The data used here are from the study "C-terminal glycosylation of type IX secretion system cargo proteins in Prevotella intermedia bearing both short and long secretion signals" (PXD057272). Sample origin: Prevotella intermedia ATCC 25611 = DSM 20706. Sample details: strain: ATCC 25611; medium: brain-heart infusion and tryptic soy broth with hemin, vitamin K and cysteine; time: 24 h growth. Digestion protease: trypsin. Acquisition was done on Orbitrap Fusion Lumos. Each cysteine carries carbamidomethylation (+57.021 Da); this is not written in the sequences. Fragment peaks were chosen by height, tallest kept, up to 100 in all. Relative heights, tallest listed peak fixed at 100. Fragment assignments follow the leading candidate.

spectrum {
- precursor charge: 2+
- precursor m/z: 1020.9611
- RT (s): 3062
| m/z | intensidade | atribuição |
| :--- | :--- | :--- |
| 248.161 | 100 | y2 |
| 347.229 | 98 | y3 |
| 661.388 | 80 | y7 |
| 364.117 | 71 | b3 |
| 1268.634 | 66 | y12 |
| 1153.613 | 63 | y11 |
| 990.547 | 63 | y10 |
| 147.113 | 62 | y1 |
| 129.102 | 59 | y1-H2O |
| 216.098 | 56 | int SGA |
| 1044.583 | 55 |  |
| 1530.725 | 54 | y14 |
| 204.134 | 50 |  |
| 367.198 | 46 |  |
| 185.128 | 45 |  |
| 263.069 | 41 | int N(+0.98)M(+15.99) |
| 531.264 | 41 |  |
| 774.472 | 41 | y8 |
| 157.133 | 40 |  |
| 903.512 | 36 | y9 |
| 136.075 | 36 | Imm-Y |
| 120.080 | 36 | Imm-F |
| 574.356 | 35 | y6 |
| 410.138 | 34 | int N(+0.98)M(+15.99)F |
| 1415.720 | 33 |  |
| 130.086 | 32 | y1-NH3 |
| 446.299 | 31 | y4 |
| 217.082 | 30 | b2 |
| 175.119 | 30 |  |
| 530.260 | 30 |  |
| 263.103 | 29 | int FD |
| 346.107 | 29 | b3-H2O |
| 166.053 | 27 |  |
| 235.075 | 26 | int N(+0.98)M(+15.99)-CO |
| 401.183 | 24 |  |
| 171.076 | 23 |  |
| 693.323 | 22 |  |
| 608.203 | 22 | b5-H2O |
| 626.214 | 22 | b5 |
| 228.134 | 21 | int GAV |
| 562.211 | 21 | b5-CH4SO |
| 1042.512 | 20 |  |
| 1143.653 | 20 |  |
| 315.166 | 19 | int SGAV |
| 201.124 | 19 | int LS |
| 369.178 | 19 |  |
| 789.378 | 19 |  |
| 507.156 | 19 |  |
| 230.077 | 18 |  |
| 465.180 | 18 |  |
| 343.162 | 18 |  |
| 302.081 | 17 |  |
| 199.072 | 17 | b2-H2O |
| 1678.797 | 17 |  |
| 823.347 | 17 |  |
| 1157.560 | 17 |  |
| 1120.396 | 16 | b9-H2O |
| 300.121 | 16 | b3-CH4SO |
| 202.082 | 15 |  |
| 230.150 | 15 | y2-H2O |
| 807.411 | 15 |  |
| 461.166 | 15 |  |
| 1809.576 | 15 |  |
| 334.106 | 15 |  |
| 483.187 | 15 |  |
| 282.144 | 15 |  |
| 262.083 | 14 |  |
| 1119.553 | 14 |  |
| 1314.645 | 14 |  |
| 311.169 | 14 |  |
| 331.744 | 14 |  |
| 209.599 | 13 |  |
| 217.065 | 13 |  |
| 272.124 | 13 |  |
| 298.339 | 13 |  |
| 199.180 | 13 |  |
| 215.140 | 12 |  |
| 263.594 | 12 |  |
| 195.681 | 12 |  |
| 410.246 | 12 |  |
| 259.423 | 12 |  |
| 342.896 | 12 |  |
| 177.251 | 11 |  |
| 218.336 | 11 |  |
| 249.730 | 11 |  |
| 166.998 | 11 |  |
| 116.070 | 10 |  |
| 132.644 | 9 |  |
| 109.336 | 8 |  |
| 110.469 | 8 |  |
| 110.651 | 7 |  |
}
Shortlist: {"TN(+0.98)M(+15.99)FDFDYSELSGAVVTK": 0.98}
PTMs: deamidation on N2 and oxidation on M3
Chemical formula: C90H133N19O33S
Calculated mass: 2039.9034 Da
Precursor error: +2.1 ppm
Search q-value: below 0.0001
Source protein: SusC/RagA family protein (CUB97_06180, A0A2M8M9J5)
Location: 600-617
Precursor neutral mass: 2039.908 Da